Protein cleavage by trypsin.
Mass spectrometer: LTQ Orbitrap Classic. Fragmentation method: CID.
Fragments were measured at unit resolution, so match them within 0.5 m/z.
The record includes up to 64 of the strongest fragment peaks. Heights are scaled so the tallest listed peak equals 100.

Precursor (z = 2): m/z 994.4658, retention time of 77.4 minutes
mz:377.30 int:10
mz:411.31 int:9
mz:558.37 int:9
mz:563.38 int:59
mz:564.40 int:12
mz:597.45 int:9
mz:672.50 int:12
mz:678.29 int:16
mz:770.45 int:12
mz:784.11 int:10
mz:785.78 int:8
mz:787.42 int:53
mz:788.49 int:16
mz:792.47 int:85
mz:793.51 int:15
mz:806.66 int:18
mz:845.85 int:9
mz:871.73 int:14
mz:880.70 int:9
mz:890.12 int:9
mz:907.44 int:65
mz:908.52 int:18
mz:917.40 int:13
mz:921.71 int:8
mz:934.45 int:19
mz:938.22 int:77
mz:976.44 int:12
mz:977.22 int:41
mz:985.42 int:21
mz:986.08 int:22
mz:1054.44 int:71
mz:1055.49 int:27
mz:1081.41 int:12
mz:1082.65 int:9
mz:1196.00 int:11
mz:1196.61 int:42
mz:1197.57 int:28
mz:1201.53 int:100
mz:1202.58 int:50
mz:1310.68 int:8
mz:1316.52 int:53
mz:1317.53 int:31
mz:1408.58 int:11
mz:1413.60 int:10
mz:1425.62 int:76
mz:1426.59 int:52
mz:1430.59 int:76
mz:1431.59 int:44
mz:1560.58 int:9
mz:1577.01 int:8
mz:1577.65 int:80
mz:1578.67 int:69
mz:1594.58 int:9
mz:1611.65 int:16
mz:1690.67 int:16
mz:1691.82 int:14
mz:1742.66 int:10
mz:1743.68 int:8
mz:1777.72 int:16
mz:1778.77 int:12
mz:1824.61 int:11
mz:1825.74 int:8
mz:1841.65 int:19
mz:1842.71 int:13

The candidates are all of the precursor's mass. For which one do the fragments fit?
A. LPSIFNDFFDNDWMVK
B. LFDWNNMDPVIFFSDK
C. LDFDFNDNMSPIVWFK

LPSIFNDFFDNDWMVK, listed as A. Matched fragment ions of the b and y series: 26 for A, 5 for B and 4 for C.

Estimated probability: 99%
Fragment annotation: 377.30 (y3+) | 563.38 (y4+) | 678.29 (y5+) | 792.47 (y6+) | 907.44 (y7+) | 1054.44 (y8+) | 1201.53 (y9+) | 1316.52 (y10+) | 1430.59 (y11+) | 1577.65 (y12+) | 1690.67 (y13+) | 845.85 (y13++) | 1777.72 (y14+) | 938.22 (y15++) | 411.31 (b4+) | 558.37 (b5+) | 672.50 (b6+) | 787.42 (b7+) | 934.45 (b8+) | 1081.41 (b9+) | 1196.61 (b10+) | 1310.68 (b11+) | 1425.62 (b12+) | 1611.65 (b13+) | 1742.66 (b14+) | 1413.60 (y11-NH3+) | 1560.58 (y12-NH3+) | 770.45 (b7-NH3+) | 917.40 (b8-NH3+) | 1408.58 (b12-NH3+) | 1594.58 (b13-NH3+) | 985.42 (precursor-H2O++) | 564.40 (y4+ isotope) | 788.49 (b7+ isotope) | 793.51 (y6+ isotope) | 908.52 (y7+ isotope) | 1055.49 (y8+ isotope) | 1197.57 (b10+ isotope) | 1202.58 (y9+ isotope) | 1317.53 (y10+ isotope) | 1426.59 (b12+ isotope) | 1431.59 (y11+ isotope) | 1578.67 (y12+ isotope) | 1691.82 (y13+ isotope) | 1743.68 (b14+ isotope) | 1778.77 (y14+ isotope)